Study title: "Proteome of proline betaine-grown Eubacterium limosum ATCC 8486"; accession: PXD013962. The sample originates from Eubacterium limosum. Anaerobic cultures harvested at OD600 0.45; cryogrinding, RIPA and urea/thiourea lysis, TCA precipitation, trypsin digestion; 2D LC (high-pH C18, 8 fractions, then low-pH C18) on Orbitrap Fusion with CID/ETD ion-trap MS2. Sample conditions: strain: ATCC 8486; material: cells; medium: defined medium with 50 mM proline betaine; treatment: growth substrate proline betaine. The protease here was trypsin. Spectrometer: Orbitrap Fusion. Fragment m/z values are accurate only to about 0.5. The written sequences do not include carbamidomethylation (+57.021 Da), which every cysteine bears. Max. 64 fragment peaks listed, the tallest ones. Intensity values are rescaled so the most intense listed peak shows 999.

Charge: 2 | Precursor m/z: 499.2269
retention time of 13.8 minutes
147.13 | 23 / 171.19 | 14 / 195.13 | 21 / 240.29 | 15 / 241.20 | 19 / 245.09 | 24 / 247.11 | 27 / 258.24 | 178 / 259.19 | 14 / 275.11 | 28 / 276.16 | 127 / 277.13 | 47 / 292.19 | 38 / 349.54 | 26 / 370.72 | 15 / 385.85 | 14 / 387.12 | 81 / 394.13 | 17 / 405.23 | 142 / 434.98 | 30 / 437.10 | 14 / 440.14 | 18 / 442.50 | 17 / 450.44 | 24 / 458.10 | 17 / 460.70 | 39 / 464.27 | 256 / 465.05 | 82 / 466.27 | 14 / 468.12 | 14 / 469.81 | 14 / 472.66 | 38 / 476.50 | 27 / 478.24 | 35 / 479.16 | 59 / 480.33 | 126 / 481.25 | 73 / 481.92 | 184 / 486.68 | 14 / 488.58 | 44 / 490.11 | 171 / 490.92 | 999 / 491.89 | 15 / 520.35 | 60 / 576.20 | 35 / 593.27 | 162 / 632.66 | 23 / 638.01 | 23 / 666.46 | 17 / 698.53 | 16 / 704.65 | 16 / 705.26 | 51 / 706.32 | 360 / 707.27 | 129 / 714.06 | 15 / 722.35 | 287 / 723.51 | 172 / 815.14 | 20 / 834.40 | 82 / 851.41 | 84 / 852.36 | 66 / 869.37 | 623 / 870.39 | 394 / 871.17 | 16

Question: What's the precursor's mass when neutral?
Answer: Computed: 996.439 Da. Method: (m/z − 1.00728) × 2.

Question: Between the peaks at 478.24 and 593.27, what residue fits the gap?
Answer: Here the gap is 115.03, a match for aspartate (D) with its residue mass of 115.03.

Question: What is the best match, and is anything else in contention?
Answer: KYGEDEEK, 0.99

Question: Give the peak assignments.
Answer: 147.13 -> y1; 276.16 -> y2; 405.23 -> y3; 520.35 -> y4; 706.32 -> y6; 869.37 -> y7; 292.19 -> b2; 478.24 -> b4; 593.27 -> b5; 722.35 -> b6; 851.41 -> b7; 258.24 -> y2-18; 387.12 -> y3-18; 275.11 -> b2-17; 576.20 -> b5-17; 705.26 -> b6-17; 834.40 -> b7-17; 490.11 -> parent-18^2+; 707.27 -> y6 13C; 723.51 -> b6 13C; 870.39 -> y7 13C

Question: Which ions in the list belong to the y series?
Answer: y1, y2, y3, y4, y6 and y7.

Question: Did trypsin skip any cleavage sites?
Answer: Missed cleavages: 1; C-terminal to K1.

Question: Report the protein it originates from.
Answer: HDIG domain-containing protein (B2M23_12530, A0AAC9QV76), residues 40 to 47; the same sequence is also encoded elsewhere (other genes: 2).

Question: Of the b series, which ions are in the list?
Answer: b2, b4, b5, b6 and b7.